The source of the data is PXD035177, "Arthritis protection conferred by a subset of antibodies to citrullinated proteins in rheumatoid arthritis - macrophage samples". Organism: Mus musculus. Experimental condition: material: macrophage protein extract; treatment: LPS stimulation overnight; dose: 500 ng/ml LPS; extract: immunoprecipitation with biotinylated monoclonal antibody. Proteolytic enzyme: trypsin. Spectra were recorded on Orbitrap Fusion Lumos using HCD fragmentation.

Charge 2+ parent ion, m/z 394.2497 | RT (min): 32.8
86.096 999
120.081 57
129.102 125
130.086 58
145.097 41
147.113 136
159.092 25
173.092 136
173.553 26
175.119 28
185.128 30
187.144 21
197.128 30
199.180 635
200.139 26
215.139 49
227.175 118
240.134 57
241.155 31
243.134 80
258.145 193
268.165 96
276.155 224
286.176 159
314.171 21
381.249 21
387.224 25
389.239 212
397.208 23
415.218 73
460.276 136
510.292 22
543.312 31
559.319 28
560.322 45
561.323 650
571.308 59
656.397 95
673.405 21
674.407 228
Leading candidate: LLTALEK
Match confidence: 95%
Modified residues: none
Formula: C36H66N8O11
Cleavages seen: 6 of 6
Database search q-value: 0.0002
Observed mass: 786.485 Da
Fragment assignments: {"86.10": "imm. L/I", "129.10": "y1-18", "130.09": "y1-17", "145.10": "internal-TA-28", "147.11": "y1", "173.09": "internal-TA", "185.13": "internal-AL", "187.14": "internal-LT-28", "197.13": "internal-LT-18", "199.18": "a2", "215.14": "internal-LT", "227.18": "b2", "243.13": "internal-LE", "258.15": "y2-18", "268.17": "internal-LTA-18", "276.16": "y2", "286.18": "internal-LTA", "314.17": "internal-ALE", "381.25": "b4-18", "389.24": "y3", "415.22": "internal-TALE", "460.28": "y4", "543.31": "y5-18", "561.32": "y5", "656.40": "y6-18", "674.41": "y6"}